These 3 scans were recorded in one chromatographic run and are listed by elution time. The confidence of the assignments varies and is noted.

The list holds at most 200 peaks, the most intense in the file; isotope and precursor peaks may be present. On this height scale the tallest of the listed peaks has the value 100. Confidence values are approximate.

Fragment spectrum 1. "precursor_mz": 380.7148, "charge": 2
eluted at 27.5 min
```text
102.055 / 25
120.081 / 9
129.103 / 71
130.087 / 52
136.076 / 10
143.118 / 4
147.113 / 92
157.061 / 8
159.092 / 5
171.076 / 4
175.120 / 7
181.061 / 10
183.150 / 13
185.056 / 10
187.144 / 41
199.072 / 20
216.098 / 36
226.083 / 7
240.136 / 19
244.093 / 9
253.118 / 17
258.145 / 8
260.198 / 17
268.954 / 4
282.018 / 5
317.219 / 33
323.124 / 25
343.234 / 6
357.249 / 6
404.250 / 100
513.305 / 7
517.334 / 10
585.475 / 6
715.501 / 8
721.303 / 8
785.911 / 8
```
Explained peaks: 102.055 -> immonium E; 129.103 -> y1-H2O; 130.087 -> y1-NH3; 147.113 -> y1; 216.098 -> a2; 226.083 -> b2-H2O; 240.136 -> int LSG-H2O; 244.093 -> b2; 258.145 -> int LSG; 260.198 -> y2; 317.219 -> y3; 404.250 -> y4; 517.334 -> y5
Putative IDs:
1) NELSGLK [90%]
Monoisotopic mass: 759.4127 Da
Share of listed intensity explained: 66%
Backbone bonds with an ion: 5 of 6
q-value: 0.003

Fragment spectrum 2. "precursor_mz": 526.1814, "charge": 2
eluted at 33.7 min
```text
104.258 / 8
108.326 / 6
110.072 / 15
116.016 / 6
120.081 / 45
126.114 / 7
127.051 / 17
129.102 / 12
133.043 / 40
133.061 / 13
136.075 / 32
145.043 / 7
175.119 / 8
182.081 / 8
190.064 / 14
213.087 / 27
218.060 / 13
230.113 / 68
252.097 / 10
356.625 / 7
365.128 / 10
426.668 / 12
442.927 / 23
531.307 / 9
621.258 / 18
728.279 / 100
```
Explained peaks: no assignments
Putative IDs: no peptide assigned

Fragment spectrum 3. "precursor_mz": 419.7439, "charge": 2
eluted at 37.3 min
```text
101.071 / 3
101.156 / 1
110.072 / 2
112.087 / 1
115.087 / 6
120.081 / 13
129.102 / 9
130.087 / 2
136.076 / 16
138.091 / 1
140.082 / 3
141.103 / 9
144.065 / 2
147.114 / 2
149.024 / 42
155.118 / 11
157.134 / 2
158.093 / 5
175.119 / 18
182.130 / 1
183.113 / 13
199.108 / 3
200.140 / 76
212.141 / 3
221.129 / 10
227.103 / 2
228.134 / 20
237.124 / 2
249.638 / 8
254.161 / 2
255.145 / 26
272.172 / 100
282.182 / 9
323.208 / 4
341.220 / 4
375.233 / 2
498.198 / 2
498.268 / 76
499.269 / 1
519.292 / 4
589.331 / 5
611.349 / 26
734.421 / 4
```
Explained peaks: 112.087 -> immonium R-NH3; 158.093 -> y1-NH3; 175.119 -> y1; 199.108 -> int PE-CO; 200.140 -> a2; 227.103 -> int PE; 228.134 -> b2; 249.638 -> y4++; 254.161 -> y2-H2O; 255.145 -> y2-NH3; 272.172 -> y2; 323.208 -> b3-H2O; 341.220 -> b3; 498.268 -> y4; 499.269 -> y4 13C; 611.349 -> y5
Putative IDs:
1) NLLPEPR [35%]

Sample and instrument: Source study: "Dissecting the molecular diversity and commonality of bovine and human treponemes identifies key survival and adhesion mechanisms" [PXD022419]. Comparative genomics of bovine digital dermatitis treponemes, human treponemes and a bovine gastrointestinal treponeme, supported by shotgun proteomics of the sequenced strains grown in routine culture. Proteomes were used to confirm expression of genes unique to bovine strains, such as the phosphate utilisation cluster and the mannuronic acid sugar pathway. The sample: material: cell pellet. Proteins were digested with trypsin. The mass spectrometer was Q Exactive.